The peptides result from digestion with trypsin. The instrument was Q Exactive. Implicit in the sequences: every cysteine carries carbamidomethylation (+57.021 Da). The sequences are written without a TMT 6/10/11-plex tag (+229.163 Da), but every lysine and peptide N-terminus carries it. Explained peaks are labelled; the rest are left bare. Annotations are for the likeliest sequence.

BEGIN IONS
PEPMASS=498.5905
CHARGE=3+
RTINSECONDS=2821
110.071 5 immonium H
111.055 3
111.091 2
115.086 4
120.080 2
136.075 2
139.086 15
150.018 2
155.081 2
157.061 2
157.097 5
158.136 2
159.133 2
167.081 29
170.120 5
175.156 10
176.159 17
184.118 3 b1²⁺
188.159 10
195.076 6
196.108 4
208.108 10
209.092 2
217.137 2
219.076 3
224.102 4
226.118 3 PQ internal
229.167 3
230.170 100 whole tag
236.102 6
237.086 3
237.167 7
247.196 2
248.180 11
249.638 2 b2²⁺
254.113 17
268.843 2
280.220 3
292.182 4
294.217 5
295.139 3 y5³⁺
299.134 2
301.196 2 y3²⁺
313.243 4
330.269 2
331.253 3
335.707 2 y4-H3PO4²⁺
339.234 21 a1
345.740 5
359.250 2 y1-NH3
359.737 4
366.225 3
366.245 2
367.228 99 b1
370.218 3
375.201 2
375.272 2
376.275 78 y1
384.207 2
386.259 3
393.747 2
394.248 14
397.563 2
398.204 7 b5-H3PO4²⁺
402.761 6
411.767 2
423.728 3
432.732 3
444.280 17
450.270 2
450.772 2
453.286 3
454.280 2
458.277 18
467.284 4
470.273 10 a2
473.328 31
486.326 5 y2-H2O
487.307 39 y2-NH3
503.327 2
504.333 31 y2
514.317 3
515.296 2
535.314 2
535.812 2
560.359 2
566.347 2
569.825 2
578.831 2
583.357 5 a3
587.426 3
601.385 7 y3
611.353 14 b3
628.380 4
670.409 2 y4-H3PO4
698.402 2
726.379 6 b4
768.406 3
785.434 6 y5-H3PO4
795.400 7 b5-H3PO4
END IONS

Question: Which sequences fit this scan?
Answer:
- HMLDS(ph)PQK 0.99